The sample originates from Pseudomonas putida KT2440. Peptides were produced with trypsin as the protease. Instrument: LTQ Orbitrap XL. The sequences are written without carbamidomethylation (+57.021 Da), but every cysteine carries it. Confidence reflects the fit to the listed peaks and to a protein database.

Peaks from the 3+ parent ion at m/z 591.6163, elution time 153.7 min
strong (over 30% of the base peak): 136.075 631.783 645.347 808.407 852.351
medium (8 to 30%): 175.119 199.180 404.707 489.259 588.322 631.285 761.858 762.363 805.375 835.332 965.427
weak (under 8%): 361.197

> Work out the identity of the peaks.
645.347 (y5), 808.407 (y6), 136.075 (immonium Y), 852.351 (b8), 489.259 (y3), 835.332 (b8-NH3), 175.119 (y1), 588.322 (y4), 965.427 (b9), 404.707 (y6++), 361.197 (y2)

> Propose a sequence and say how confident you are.
QGHDDLGEIYGVQWR
Conf.: 99%

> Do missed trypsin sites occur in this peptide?
None were missed.

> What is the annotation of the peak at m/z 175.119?
The peak at m/z 175.119 belongs to y1, i.e. the last residue (R), charge 1+.

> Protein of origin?
Thymidylate synthase (thyA, Q88CN9), residues 97 to 111.

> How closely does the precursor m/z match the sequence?
The theoretical value, m/z 591.6165, yields a relative error of -0.4 ppm.